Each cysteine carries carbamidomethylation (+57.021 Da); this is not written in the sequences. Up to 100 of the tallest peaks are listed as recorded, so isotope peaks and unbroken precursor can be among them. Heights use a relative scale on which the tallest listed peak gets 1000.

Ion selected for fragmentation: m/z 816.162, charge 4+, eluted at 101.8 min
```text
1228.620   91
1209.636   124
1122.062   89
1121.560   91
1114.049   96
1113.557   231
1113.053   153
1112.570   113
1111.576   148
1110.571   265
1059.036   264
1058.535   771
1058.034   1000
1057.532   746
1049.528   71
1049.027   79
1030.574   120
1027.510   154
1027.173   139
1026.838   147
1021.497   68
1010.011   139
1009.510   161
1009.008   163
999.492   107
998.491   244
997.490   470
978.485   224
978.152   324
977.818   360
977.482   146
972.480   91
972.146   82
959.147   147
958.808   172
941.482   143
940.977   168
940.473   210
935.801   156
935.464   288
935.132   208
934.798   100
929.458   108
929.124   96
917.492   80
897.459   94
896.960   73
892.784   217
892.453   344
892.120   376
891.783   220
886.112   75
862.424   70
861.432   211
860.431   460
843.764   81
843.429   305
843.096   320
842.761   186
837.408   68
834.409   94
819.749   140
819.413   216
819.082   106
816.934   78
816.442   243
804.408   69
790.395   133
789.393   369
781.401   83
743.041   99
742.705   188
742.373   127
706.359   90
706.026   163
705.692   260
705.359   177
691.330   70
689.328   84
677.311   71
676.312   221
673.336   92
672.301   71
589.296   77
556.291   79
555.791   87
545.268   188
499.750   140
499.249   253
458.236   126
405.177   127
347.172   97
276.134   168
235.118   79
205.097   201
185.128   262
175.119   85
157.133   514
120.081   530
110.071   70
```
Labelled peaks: 175.119: y1, 458.236: y4, 545.268: y5, 676.312: y6, 789.393: y7, 860.431: y8, 997.490: y9, 499.249: y9(2+), 1110.571: y10, 555.791: y10(2+), 1209.636: y11, 896.960: y18(2+), 940.473: y19(2+), 1009.008: y20(2+), 1057.532: y21(2+), 705.359: y21(3+), 1121.560: y22(2+), 819.082: y24(3+), 842.761: y25(3+), 891.783: y26(3+), 934.798: y27(3+), 977.482: y29(3+), 185.128: b2, 589.296: b6, 1049.027: y21-17(2+), 1113.053: y22-17(2+), 157.133: a2, 205.097: int(FG), 235.118: int(PH), 276.134: int(FGA), 405.177: int(FGAE), 110.071: immonium H, 120.081: immonium F, 499.750: y9(2+)+i, 556.291: y10(2+)+i, 677.311: y6+i, 705.692: y21(3+)+i, 706.026: y21(3+)+2i, 706.359: y21(3+)+3i, 790.395: y7+i, 819.413: y24(3+)+i, 819.749: y24(3+)+2i, 843.096: y25(3+)+i, 843.429: y25(3+)+2i, 843.764: y25(3+)+3i, 861.432: y8+i, 892.120: y26(3+)+i, 892.453: y26(3+)+2i, 892.784: y26(3+)+3i, 897.459: y18(2+)+i, 935.132: y27(3+)+i, 935.464: y27(3+)+2i, 935.801: y27(3+)+3i, 940.977: y19(2+)+i, 941.482: y19(2+)+2i, 977.818: y29(3+)+i, 978.152: y29(3+)+2i, 978.485: y29(3+)+3i, 998.491: y9+i, 999.492: y9+2i, 1009.510: y20(2+)+i, 1010.011: y20(2+)+2i, 1049.528: y21-17(2+)+i, 1058.034: y21(2+)+i, 1058.535: y21(2+)+2i, 1059.036: y21(2+)+3i, 1111.576: y10+i, 1112.570: y10+2i, 1113.557: y22-17(2+)+i, 1114.049: y22-17(2+)+2i, 1122.062: y22(2+)+i
Peptide matches:
#1 ALFGAEFANVQPHSGAQANAAVLHALMSPGER: 0.99
Formula: C143H221N43O43S | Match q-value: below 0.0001 | Protein: Serine hydroxymethyltransferase 1 (glyA1, P9WGI9) | Residues: 93-124 | Organism: Mycobacterium tuberculosis | Observed mass: 3260.619 Da

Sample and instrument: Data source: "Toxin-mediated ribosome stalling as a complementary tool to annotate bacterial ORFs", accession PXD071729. The sample was prepared from Mycobacterium tuberculosis H37Rv. Proteins were digested with trypsin. Note that the instrument was Orbitrap Eclipse.